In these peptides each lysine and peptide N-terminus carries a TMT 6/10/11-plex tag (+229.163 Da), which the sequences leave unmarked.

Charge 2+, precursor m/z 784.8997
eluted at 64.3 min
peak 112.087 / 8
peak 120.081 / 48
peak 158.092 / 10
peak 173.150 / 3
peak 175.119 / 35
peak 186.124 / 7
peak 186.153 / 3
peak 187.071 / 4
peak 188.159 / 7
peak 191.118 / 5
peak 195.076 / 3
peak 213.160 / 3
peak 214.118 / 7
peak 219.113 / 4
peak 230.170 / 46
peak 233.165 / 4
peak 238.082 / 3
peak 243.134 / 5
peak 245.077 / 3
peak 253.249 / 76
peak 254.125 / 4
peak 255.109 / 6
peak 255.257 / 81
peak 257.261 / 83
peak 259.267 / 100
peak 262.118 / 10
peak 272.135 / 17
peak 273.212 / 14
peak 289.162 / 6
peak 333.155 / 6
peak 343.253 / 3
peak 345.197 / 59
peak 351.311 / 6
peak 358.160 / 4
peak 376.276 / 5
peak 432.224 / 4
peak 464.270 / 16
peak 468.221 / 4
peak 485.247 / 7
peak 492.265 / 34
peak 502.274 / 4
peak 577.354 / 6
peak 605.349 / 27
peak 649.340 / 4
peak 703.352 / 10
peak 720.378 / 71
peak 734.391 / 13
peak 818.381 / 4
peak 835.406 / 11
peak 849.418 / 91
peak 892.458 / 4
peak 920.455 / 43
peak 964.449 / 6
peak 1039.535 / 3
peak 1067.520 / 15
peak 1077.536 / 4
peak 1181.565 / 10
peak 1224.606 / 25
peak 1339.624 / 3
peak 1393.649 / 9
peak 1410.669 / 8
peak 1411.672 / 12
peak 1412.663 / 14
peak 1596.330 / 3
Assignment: DFLEDAFNVNR - 0.99
PTMs: only the fixed ones
Precursor mass error: +0.9 ppm
Share of listed intensity explained: 60%
Bonds covered: 10 of 10
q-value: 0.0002
Neutral mass: 1567.785 Da
Peak labels:
ion	m/z
y(1)	175.119
y(2)	289.162
y(4)	502.274
y(5)	649.340
y(6)	720.378
y(7)	835.406
y(8)	964.449
y(9)	1077.536
y(10)	1224.606
b(1)	345.197
b(2)	492.265
b(3)	605.349
b(4)	734.391
b(5)	849.418
b(6)	920.455
b(7)	1067.520
b(8)	1181.565
y(1)-NH3	158.092
y(2)-NH3	272.135
y(4)-NH3	485.247
y(6)-NH3	703.352
y(7)-NH3	818.381
a(2)	464.270
a(3)	577.354
a(6)	892.458
a(7)	1039.535
int. NV-CO	186.124
int. DA	187.071
int. AF-CO	191.118
int. NV	214.118
int. AF	219.113
int. LE	243.134
int. ED	245.077
int. FN	262.118
int. AFN	333.155
int. LED	358.160
int. AFNV	432.224
imm R-NH3	112.087
imm F	120.081
intact tag	230.170

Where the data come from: Sample species: Lathyrus oleraceus subsp. oleraceus. Sample conditions: material: seed protein isolate. The digest was prepared with trypsin. Acquired on Q Exactive.